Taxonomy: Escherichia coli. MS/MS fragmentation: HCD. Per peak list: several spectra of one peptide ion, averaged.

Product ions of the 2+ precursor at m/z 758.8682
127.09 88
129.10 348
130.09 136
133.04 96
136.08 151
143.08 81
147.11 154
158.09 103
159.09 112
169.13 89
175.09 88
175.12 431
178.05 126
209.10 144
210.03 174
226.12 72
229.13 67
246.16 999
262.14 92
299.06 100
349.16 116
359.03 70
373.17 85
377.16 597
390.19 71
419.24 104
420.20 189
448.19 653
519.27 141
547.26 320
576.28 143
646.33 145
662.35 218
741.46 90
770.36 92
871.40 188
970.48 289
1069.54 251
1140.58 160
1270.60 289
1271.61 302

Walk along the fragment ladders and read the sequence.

A neutral mass of 1515.722 Da follows from the precursor at m/z 758.8682 with charge 2+.

y series read C-terminus first; origin at water plus a proton (19.018):
y1 147.11: +128.09 = K
y2 262.14: +115.03 = D
y3 390.19: +128.05 = Q
y4 576.28: +186.09 = W
y6 770.36: +194.08 = a gap that fits G + H (order open)
y7 871.40: +101.04 = T
y8 970.48: +99.08 = V
y9 1069.54: +99.06 = V
y10 1140.58: +71.04 = A
The last y ion falls 376.15 short of MH+, which corresponds to unidentified residues

b ions, from the N-terminus, starting at a proton (1.007):
b ion 377.16: +376.15 = unidentified residues
b ion 448.19: +71.03 = A
b ion 547.26: +99.07 = V
b ion 646.33: +99.07 = V

Result: <gap 376.15>AVVT<gap 194.08>WQDK, incomplete where a mass is shown.

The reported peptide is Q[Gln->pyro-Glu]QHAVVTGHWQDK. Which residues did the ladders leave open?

Q[Gln->pyro-Glu]QH weighs 376.150, for the gap of 376.15.
GH weighs 194.080, for the gap of 194.08.
Calculated mass 1515.722 Da; observed 1515.722 Da.

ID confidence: confident
Marked peaks:
129.10 → y1-H2O
130.09 → y1-NH3
147.11 → y1
159.09 → immonium W
209.10 → int. HA
262.14 → y2
349.16 → a3
373.17 → y3-NH3
377.16 → b3
390.19 → y3
420.20 → a4
448.19 → b4
519.27 → a5
547.26 → b5
576.28 → y4
646.33 → b6
770.36 → y6
871.40 → y7
970.48 → y8
1069.54 → y9
1140.58 → y10